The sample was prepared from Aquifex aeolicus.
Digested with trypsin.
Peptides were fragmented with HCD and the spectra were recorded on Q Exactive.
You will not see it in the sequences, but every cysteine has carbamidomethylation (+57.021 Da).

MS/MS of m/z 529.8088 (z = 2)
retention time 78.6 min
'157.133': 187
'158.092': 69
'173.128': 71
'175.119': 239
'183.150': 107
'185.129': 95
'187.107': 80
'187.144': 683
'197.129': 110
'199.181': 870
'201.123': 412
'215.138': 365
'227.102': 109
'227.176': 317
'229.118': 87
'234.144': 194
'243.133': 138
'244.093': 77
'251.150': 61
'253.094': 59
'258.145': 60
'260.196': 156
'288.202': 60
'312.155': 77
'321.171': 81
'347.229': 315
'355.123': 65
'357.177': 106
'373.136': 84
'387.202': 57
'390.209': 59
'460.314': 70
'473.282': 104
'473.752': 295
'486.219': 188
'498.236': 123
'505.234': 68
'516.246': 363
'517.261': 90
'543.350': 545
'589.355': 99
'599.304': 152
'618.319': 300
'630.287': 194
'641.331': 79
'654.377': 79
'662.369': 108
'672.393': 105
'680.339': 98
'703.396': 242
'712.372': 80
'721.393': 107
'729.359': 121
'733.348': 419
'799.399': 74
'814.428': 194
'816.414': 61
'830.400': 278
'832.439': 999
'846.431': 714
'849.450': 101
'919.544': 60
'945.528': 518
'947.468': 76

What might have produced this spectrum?
ILENELLSK
How sure: confident

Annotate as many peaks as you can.
  234.144 y_2
  347.229 y_3
  460.314 y_4
  589.355 y_5
  703.396 y_6
  832.439 y_7
  945.528 y_8
  227.176 b_2
  599.304 b_5
  814.428 y_7-H2O
  199.181 a_2
  355.123 ENE-H2O internal
  357.177 LEN internal
  373.136 ENE internal
  486.219 LENE internal
Probably co-isolated: TLLDIDNTR, 2+, precursor 530.78. Ions: y_1 175.119, b_2 215.138, y_3 390.209, y_4 505.234, y_5 618.319, y_6 733.348, y_7 846.431